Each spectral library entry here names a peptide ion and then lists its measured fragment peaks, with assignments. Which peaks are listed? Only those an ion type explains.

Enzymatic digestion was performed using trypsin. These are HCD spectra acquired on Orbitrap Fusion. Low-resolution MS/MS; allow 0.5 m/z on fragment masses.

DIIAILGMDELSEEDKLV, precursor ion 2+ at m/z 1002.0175
- ion at 201.17, 158 (a2+)
- ion at 229.16, 272 (b2+)
- ion at 231.16, 75 (y2+)
- ion at 342.25, 464 (b3+)
- ion at 413.25, 999 (b4+)
- ion at 414.26, 197 (b4+ isotope)
- ion at 498.36, 115 (a5+)
- ion at 526.34, 379 (b5+)
- ion at 527.35, 95 (b5+ isotope)
- ion at 603.36, 71 (y5+)
- ion at 611.29, 78 (a6+)
- ion at 639.41, 96 (b6+)
- ion at 696.44, 108 (b7+)
- ion at 714.40, 76 (y6-H2O+)
- ion at 819.46, 122 (y7+)
- ion at 879.16, 89 (y16-H2O++)
- ion at 1364.74, 82 (y12+)
- ion at 1477.86, 69 (y13+)
Certainty: near certain